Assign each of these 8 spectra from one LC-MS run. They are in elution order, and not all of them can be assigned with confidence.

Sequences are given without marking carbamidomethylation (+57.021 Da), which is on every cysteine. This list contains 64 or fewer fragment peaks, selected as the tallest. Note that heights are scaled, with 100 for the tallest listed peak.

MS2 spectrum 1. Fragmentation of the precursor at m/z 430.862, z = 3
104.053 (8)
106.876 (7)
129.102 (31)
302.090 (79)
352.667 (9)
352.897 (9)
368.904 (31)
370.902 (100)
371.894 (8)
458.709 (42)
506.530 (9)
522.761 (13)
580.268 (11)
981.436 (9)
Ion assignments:
- y5++, 352.667
- y7++, 458.709
- y8++, 522.761
- y9++, 580.268
- Imm-M, 104.053
Call: MDKPDEEDRR
Estimated probability: 90%
Mods: none
Backbone bonds with an ion: 4 of 9
From protein: 2,3-bisphosphoglycerate-dependent phosphoglycerate mutase (gpmA, A0A3Q8CSD7)
Organism: Liquorilactobacillus hordei

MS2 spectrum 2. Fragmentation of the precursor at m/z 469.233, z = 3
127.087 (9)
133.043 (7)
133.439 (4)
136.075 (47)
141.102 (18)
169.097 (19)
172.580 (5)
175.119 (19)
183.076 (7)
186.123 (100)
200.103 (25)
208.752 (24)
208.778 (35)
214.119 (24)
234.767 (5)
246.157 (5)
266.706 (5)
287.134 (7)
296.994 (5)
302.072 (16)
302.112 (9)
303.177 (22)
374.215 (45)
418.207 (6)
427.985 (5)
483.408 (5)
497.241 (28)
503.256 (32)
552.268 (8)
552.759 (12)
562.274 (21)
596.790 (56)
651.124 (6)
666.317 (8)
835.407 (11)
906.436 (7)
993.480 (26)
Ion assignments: no assignments
Call: not identified

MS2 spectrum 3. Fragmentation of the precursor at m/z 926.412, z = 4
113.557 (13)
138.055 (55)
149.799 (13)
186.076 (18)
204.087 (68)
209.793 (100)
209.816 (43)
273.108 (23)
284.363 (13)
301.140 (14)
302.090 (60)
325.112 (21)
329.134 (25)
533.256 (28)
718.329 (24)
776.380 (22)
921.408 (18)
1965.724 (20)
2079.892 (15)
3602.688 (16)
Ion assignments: no assignments
Call: none found

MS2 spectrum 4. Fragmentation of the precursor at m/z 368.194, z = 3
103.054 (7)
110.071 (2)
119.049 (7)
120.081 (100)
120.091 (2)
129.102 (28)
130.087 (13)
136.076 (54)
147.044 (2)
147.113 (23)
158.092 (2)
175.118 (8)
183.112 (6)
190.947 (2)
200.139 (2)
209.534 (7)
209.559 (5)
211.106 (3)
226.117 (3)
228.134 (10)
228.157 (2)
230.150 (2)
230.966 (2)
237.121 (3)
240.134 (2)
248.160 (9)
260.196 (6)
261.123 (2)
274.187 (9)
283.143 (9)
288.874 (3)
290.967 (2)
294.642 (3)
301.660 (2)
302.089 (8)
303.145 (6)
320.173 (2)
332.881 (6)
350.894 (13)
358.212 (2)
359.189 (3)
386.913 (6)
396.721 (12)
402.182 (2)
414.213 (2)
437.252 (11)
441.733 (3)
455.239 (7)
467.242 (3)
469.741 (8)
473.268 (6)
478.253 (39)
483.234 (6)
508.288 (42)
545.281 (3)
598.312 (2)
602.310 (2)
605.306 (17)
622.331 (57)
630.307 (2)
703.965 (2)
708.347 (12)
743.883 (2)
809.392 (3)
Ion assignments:
- y1, 147.113
- y2, 248.160
- y4, 473.268
- y6++, 396.721
- y7++, 478.253
- b3, 467.242
- b4, 630.307
- y1-H2O, 129.102
- y1-NH3, 130.087
- y2-H2O, 230.150
- y3-H2O, 358.212
- y3-NH3, 359.189
- y4-H2O++, 228.134
- y7-NH3++, 469.741
- a2, 283.143
- a4, 602.310
- internal PQ, 226.117
- internal YP, 261.123
- internal YR, 320.173
- internal YRY, 483.234
- internal RYPQ, 545.281
- Imm-F, 120.081
- Imm-Y, 136.076
Call: FYRYPQTK
Estimated probability: 95%
Mods: none
Backbone bonds with an ion: 6 of 7
From protein: Phosphoribosylaminoimidazole carboxylase (BSQ49_01890, A0A3S6QRZ6)
Organism: Liquorilactobacillus hordei

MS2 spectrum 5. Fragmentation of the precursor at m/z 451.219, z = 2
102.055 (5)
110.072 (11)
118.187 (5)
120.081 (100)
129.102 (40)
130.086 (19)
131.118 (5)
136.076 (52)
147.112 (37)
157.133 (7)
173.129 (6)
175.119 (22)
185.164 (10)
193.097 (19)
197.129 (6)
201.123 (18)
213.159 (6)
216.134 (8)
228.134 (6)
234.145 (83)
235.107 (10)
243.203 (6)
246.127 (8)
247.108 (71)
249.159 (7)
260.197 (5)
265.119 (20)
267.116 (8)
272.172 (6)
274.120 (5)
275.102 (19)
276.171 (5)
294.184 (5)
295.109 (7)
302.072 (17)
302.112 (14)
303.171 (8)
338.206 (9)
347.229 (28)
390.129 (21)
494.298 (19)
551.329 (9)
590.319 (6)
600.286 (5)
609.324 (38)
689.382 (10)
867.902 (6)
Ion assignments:
- y1, 147.112
- y2, 234.145
- y3, 347.229
- y4, 494.298
- y5, 609.324
- y1-H2O, 129.102
- y1-NH3, 130.086
- y2-H2O, 216.134
- b2-H2O, 275.102
- b3-H2O, 390.129
- a1, 102.055
- a2, 265.119
- internal IS-CO, 173.129
- internal IS, 201.123
- Imm-F, 120.081
- Imm-Y, 136.076
Call: EYDFISK
Estimated probability: 95%
Mods: none
Backbone bonds with an ion: 5 of 6
From protein: Phosphoribosylformylglycinamidine synthase subunit PurL (purL, A0A3S6QRW2)
Organism: Liquorilactobacillus hordei

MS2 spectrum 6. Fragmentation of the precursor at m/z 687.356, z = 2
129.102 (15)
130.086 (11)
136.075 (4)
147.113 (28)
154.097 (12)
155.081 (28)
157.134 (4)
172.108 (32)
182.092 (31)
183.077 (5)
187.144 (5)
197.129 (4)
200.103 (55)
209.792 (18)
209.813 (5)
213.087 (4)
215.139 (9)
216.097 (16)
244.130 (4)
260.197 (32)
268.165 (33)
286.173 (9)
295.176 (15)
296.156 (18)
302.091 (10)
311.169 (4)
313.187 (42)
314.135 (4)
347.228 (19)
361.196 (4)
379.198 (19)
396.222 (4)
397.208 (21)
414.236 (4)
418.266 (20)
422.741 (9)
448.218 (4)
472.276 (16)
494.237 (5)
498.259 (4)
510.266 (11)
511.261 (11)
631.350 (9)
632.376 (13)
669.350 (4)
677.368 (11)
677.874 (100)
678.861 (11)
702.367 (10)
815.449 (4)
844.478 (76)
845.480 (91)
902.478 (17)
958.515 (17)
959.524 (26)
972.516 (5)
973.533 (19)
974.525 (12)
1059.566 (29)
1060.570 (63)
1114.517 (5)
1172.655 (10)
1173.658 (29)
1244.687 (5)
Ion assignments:
- y1, 147.113
- y2, 260.197
- y4, 472.276
- y6, 702.367
- y7, 815.449
- b10, 1114.517
- y1-H2O, 129.102
- y1-NH3, 130.086
Call: DSLDKLTEPDLK
Estimated probability: 40%
Lower-ranked matches: other [60%]
Likely also present: QAITNPDTIASIK, charge 2, m/z 686.38; its peaks: b2 200.103, b3 313.187, y3 347.228, b4 414.236, y4 418.266, y8 844.478, y9 958.515, y10 1059.566, y11 1172.655

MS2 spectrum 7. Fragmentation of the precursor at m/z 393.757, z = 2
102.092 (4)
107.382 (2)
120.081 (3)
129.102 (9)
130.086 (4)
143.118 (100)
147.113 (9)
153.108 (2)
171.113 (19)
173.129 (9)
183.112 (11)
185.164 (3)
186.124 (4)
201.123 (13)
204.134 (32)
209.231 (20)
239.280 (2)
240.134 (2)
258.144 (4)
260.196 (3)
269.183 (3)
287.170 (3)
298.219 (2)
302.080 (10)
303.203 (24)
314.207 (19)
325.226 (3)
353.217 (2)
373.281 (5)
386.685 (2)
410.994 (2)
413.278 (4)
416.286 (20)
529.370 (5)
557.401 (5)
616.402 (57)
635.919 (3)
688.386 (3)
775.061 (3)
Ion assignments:
- y1, 147.113
- y2, 204.134
- y4, 416.286
- y5, 529.370
- b2, 258.144
- y1-H2O, 129.102
- y1-NH3, 130.086
- y2-H2O, 186.124
- b2-H2O, 240.134
- b3-H2O, 353.217
Call: EKLVIGK
Estimated probability: 30%
Lower-ranked matches: GLDKILK [30%]; other [40%]

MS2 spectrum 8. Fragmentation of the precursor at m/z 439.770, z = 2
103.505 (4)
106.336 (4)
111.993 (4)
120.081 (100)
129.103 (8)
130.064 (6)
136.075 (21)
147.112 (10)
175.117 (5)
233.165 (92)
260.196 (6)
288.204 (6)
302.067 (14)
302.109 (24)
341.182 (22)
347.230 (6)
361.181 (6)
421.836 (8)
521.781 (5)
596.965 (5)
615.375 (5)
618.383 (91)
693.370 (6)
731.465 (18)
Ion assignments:
- y1, 147.112
- y2, 260.196
- y3, 347.230
- y6, 618.383
- y7, 731.465
- y1-H2O, 129.103
- a2, 233.165
- Imm-F, 120.081
Call: FISALSIK
Estimated probability: 85%
Lower-ranked matches: other [15%]
Mods: none
Backbone bonds with an ion: 5 of 7
From protein: cysteine-S-conjugate beta-lyase (BSQ49_09950, A0A3S6QQV0)
Organism: Liquorilactobacillus hordei

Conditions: Recorded for this sample: organism: Liquorilactobacillus hordei; strain: TMW 1.1822; material: whole culture cells; treatment: none (single culture); time: 10 hour; medium: water kefir medium. Enzymatic digestion was performed using trypsin. The spectra come from Q Exactive HF, and fragmentation was by HCD.